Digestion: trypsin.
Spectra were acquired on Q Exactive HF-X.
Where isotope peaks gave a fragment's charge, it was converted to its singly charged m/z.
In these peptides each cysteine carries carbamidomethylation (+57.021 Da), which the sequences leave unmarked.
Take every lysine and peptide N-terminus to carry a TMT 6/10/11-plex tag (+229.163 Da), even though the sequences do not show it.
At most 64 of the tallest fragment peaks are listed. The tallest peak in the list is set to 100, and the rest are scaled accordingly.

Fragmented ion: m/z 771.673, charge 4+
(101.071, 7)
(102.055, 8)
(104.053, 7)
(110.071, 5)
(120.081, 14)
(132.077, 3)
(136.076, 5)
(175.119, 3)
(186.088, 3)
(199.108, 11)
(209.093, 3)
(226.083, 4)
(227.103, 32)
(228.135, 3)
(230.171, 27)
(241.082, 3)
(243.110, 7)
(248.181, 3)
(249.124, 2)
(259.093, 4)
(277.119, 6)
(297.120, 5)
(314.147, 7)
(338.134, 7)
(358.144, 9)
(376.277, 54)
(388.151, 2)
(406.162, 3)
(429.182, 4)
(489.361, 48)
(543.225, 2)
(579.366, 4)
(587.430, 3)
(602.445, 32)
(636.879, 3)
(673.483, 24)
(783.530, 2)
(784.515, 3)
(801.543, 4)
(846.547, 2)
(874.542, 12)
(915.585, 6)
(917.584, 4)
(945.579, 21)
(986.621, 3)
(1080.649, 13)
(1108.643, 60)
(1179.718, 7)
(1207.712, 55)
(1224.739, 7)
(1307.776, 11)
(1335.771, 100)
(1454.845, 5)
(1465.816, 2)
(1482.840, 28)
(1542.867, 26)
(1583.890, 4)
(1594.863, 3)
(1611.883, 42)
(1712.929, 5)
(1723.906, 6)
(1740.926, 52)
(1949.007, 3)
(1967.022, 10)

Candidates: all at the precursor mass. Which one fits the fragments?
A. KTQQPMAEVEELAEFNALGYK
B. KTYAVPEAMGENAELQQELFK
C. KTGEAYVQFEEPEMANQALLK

C (KTGEAYVQFEEPEMANQALLK). Series b and y, matched ions: 2 for A, 2 for B and 17 for C.

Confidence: 99%
Peak assignments: 101.07 immonium Q; 102.06 immonium E; 104.05 immonium M; 120.08 immonium F; 136.08 immonium Y; 186.09 int. AN; 199.11 int. EP-CO; 209.09 int. EP-H2O; 227.10 int. EP; 228.14 int. VQ; 230.17 tag ion; 241.08 int. EE-H2O; 243.11 int. NQ; 249.12 int. FE-CO; 259.09 int. EE; 277.12 int. FE; 314.15 int. ANQ; 358.14 int. PEM; 376.28 y1; 388.15 int. FEE-H2O; 406.16 int. FEE; 429.18 int. PEMA; 489.36 y2; 543.23 int. PEMAN; 587.43 b1; 602.45 y3; 673.48 y4; 784.52 y5-NH3; 801.54 y5; 846.55 a4; 874.54 b4; 915.59 y6; 917.58 a5; 945.58 b5; 986.62 y7; 1080.65 a6; 1108.64 b6; 1179.72 a7; 1207.71 b7; 1307.78 a8; 1335.77 b8; 1454.85 a9; 1465.82 b9-NH3; 1482.84 b9; 1583.89 a10; 1594.86 b10-NH3; 1611.88 b10; 1712.93 a11; 1723.91 b11-NH3; 1740.93 b11; 1949.01 b13-H2O; 1967.02 b13